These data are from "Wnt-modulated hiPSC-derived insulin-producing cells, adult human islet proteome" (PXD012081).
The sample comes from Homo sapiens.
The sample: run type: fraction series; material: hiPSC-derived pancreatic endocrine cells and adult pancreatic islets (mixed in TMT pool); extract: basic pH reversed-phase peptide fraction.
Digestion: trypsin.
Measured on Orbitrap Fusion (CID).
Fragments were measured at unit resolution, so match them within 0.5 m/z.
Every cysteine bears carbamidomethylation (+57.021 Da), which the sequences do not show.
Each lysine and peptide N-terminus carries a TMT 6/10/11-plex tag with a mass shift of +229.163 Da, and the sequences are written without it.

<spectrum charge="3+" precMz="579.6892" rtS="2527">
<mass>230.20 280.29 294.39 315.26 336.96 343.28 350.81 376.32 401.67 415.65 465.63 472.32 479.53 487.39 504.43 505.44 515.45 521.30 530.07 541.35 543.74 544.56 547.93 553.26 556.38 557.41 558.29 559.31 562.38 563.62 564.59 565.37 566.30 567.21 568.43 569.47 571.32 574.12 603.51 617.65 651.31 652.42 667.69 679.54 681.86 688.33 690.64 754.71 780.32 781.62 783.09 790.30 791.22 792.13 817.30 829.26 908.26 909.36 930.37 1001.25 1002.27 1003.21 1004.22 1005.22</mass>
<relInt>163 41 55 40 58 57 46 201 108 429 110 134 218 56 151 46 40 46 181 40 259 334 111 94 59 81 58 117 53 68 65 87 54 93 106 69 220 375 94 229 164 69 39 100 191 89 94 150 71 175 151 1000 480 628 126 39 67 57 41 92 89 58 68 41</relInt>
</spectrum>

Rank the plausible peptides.
1. KLEQEFQK (almost certain)

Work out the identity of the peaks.
294.39: b1^2
350.81: b2^2
376.32: y1
415.65: b3^2
479.53: b4^2
487.39: y2-NH3
504.43: y2
505.44: y2 M+1
543.74: b5^2
574.12: precursor-H2O^3
617.65: b6^2
651.31: y3
652.42: y3 M+1
681.86: b7^2

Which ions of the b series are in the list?
b1, b2, b3, b4, b5, b6 and b7.

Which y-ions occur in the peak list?
y1, y2 and y3.